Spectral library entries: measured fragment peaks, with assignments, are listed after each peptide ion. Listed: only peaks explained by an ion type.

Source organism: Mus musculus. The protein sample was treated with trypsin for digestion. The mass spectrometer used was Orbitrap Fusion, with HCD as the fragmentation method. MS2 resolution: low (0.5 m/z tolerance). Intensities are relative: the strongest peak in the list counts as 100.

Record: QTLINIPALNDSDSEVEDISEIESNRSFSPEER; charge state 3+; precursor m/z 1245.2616
• 175.14 : 14.99 "y1"
• 212.14 : 22.41 "b2-H2O"
• 230.13 : 45.67 "b2"
• 304.18 : 20.05 "y2"
• 325.20 : 32.76 "b3-H2O"
• 343.21 : 57.14 "b3"
• 438.25 : 13.69 "b4-H2O"
• 439.26 : 49.69 "b4-NH3"
• 440.19 : 16.56 "b4-NH3 isotope"
• 456.29 : 25.96 "b4"
• 552.31 : 39.01 "b5-H2O"
• 553.24 : 65.21 "b5-NH3"
• 554.29 : 19.01 "b5-NH3 isotope"
• 570.35 : 42.58 "b5"
• 571.35 : 17.47 "b5 isotope"
• 665.43 : 47.66 "b6-H2O"
• 666.40 : 100.00 "b6-NH3"
• 667.40 : 45.71 "b6-NH3 isotope"
• 683.42 : 36.26 "b6"
• 684.44 : 14.29 "b6 isotope"
• 834.17 : 21.50 "y14++"
• 890.65 : 29.93 "y15++"
• 948.44 : 15.27 "y16++"
• 1012.67 : 11.71 "y17++"
• 1055.58 : 20.93 "y28+++"
• 1062.14 : 17.69 "y18++"
• 1170.34 : 68.20 "y20++"
• 1271.38 : 51.68 "y22++"
• 1385.93 : 25.91 "y24++"
• 1526.55 : 61.61 "y27++"
Chance of being right: 99%

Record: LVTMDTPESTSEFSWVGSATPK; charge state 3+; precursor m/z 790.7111
• 120.22 : 19.80 "imm F"
• 129.07 : 27.91 "y1-H2O"
• 159.04 : 91.85 "imm W"
• 185.21 : 60.30 "a2"
• 213.11 : 34.59 "b2"
• 226.15 : 13.70 "y2-H2O"
• 227.15 : 16.08 "y2-NH3"
• 244.20 : 72.66 "y2"
• 296.17 : 13.59 "b3-H2O"
• 314.31 : 39.21 "b3"
• 345.18 : 25.59 "y3"
• 398.22 : 10.81 "y4-H2O"
• 416.23 : 12.21 "y4"
• 445.28 : 10.14 "b4"
• 503.35 : 20.28 "y5"
• 542.34 : 11.58 "b5-H2O or y6-H2O"
• 560.31 : 100.00 "y6 or b5"
• 643.32 : 14.84 "b6-H2O"
• 659.40 : 68.36 "y7"
• 660.39 : 21.07 "y7 isotope"
• 661.32 : 34.35 "b6"
• 662.33 : 12.96 "b6 isotope"
• 845.50 : 38.75 "y8"
• 855.60 : 20.25 "y16++"
• 932.50 : 57.86 "y9"
• 933.49 : 35.64 "y9 isotope"
• 1061.53 : 10.61 "y10-H2O"
• 1075.48 : 11.25 "b10"
• 1079.52 : 39.60 "y10 or y20++"
• 1208.52 : 13.24 "y11"
• 1291.56 : 8.50 "b12"
• 1295.52 : 10.14 "y12"
• 1296.57 : 10.31 "y12 isotope"
Chance of being right: 99%

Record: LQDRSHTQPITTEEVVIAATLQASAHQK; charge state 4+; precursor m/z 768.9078
• 129.16 : 18.75 "y1-H2O"
• 147.15 : 9.87 "y1"
• 242.14 : 9.41 "b2"
• 258.08 : 7.37 "y2-NH3"
• 275.29 : 8.03 "y2"
• 369.34 : 7.74 "b6++"
• 412.16 : 7.51 "y3"
• 483.20 : 8.27 "y4"
• 483.95 : 37.15 "b8++"
• 570.26 : 16.69 "y5"
• 579.37 : 16.84 "b15+++"
• 612.49 : 26.56 "b16+++"
• 639.65 : 9.14 "b11++"
• 641.34 : 18.96 "y6"
• 650.24 : 11.11 "b17+++"
• 737.42 : 18.36 "b6"
• 754.65 : 19.14 "b13++"
• 764.82 : 18.26 "precursor-H2O++++"
• 810.15 : 14.16 "b14-H2O++"
• 819.13 : 89.15 "b14++"
• 868.68 : 100.00 "b15++"
• 882.54 : 20.32 "y8"
• 918.24 : 82.66 "b16++"
• 966.55 : 29.73 "b8"
• 983.63 : 25.60 "y9"
• 984.50 : 18.64 "y9 isotope"
• 1010.17 : 11.87 "b18++"
• 1036.54 : 8.98 "y10-H2O or b19-H2O++"
• 1054.39 : 48.06 "y20++"
• 1087.19 : 12.75 "b20-H2O++"
• 1125.63 : 34.02 "y11"
• 1126.59 : 14.81 "y11 isotope"
• 1238.70 : 16.60 "y12"
• 1239.68 : 7.21 "y12 isotope"
Chance of being right: 99%

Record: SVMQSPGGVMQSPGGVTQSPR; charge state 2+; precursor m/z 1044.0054
• 159.13 : 12.76 "a2"
• 175.10 : 13.19 "y1"
• 187.10 : 15.70 "b2"
• 272.21 : 19.83 "y2"
• 318.18 : 8.33 "b3"
• 359.17 : 16.43 "y3"
• 487.24 : 10.70 "y4"
• 533.23 : 19.76 "b5"
• 570.32 : 10.91 "y5-H2O"
• 588.30 : 27.67 "y5"
• 589.44 : 11.81 "y5 isotope"
• 744.44 : 15.62 "y7 or b8"
• 778.17 : 100.00 "y16++"
• 821.62 : 19.04 "y17++"
• 843.44 : 13.55 "b9"
• 876.65 : 15.53 "y18-H2O++"
• 898.56 : 82.93 "y9"
• 899.51 : 41.84 "y9 isotope"
• 985.59 : 55.49 "y10"
• 986.57 : 30.13 "y10 isotope"
• 1113.59 : 27.16 "y11"
• 1244.62 : 48.57 "y12"
• 1245.66 : 34.21 "y12 isotope"
• 1343.65 : 10.76 "y13 or b14"
• 1554.79 : 12.60 "y16"
• 1555.78 : 8.59 "y16 isotope"
Chance of being right: 99%

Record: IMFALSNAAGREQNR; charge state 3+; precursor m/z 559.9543
• 175.10 : 2.84 "y1"
• 217.17 : 25.73 "a2"
• 245.13 : 8.03 "b2"
• 417.23 : 1.45 "y3"
• 508.59 : 2.18 "y9++"
• 551.95 : 14.92 "y10++"
• 608.63 : 18.79 "y11++"
• 644.06 : 31.30 "y12++"
• 717.60 : 100.00 "y13++"
• 783.07 : 26.54 "y14++"
• 1085.51 : 2.20 "y10-NH3"
Chance of being right: 99%

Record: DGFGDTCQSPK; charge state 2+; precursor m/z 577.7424
• 120.22 : 45.14 "imm F"
• 129.14 : 35.86 "y1-H2O"
• 147.11 : 14.37 "y1"
• 173.08 : 13.24 "b2"
• 226.25 : 9.20 "y2-H2O"
• 244.19 : 24.02 "y2"
• 320.17 : 10.33 "b3"
• 331.16 : 14.53 "y3"
• 377.21 : 7.20 "b4"
• 491.95 : 12.72 "y9++"
• 562.27 : 18.74 "y5"
• 663.34 : 32.32 "y6"
• 664.36 : 11.96 "y6 isotope"
• 778.39 : 26.46 "y7"
• 817.38 : 12.26 "y8-H2O"
• 818.33 : 17.71 "y8-NH3"
• 835.41 : 100.00 "y8"
• 836.40 : 69.29 "y8 isotope"
• 982.48 : 4.72 "y9"
Chance of being right: 99%